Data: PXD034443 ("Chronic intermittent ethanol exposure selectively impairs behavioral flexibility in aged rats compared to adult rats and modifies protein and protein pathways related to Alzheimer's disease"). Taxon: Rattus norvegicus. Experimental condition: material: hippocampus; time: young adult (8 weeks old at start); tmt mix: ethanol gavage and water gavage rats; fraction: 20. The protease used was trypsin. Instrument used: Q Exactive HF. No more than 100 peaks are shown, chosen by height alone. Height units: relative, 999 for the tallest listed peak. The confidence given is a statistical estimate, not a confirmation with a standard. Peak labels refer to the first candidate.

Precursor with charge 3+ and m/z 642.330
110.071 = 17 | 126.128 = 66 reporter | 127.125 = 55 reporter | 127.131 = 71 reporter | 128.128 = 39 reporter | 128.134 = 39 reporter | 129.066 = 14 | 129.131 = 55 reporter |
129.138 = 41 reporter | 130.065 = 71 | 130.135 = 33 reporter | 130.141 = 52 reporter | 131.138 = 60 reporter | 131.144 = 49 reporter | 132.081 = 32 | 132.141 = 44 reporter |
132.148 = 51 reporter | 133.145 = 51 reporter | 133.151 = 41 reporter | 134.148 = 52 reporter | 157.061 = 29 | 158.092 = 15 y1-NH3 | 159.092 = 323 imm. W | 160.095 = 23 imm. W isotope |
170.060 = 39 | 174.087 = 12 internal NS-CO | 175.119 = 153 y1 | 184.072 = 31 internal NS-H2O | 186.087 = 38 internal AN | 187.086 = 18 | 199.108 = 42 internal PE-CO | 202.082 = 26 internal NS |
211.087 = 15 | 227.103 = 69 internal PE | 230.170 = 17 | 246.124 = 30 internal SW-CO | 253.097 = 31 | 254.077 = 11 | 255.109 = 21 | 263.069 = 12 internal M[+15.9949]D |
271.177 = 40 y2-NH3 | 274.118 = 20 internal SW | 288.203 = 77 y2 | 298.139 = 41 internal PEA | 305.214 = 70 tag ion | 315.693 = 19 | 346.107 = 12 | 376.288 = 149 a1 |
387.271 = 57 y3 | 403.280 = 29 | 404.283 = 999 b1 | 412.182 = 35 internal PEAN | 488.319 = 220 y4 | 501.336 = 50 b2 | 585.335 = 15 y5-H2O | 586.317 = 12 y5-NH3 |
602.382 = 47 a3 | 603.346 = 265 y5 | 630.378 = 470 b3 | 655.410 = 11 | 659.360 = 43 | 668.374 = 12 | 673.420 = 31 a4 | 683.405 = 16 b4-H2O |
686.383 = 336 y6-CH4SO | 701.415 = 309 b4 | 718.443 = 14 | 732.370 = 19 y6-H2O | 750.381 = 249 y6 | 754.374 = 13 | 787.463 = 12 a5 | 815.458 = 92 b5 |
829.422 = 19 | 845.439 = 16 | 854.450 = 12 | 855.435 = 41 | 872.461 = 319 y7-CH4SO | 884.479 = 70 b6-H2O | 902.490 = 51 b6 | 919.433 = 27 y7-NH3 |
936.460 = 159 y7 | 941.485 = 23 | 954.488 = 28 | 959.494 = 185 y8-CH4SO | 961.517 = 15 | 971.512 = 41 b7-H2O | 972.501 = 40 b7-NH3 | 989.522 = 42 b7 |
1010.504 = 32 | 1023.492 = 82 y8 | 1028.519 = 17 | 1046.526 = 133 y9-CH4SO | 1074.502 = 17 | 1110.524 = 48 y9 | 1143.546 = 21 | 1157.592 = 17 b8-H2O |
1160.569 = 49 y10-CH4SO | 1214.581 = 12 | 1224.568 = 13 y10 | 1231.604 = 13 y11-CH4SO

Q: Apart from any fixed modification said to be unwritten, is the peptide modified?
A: Yes - a TMTpro tag on the N-terminus and oxidation on M9.

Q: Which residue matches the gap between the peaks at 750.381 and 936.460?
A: The distance between the peaks is 186.079, which fits the residue mass of tryptophan (W), 186.079.

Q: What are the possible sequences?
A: [+304.2071]-VPEANSSWM[+15.9949]DTVIR (99%)

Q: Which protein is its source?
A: Dihydrolipoyllysine-residue acetyltransferase component of pyruvate dehydrogenase complex, mitochondrial (Dlat, P08461), residues 476 to 489.